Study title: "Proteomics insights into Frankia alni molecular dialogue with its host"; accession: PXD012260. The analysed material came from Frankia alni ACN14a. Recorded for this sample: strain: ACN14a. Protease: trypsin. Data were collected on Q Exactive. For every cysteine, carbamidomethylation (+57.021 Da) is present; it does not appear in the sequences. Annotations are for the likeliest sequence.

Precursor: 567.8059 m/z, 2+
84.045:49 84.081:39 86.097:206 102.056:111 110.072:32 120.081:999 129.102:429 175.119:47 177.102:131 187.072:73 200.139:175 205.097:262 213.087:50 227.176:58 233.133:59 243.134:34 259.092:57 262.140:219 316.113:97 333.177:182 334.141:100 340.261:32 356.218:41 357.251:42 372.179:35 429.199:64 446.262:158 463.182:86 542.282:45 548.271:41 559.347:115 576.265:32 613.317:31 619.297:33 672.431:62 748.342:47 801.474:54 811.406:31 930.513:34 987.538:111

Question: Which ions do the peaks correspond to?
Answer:
84.045 → immonium E-H2O
84.081 → immonium K-NH3
86.097 → immonium L/I
102.056 → immonium E
120.081 → immonium F
177.102 → a2+
187.072 → int(GE)
200.139 → int(AK)
205.097 → b2+
227.176 → int(II)
243.134 → int(EI)
259.092 → int(EE)
262.140 → y2+
316.113 → int(GEE)
333.177 → y3+
334.141 → b3+
340.261 → int(IIL)
356.218 → int(EII)
372.179 → int(EEI)
429.199 → int(GEEI)
446.262 → y4+
463.182 → b4+
548.271 → a5+
559.347 → y5+
576.265 → b5+
672.431 → y6+
801.474 → y7+
930.513 → y8+
987.538 → y9+

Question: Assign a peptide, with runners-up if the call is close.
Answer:
  FGEEIILAKD [0.99]

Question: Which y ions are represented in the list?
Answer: y2, y3, y4, y5, y6, y7, y8 and y9.

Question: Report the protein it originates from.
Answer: Dehydrogenase (FRAAL2449, Q0RMZ8), residues 298 to 307.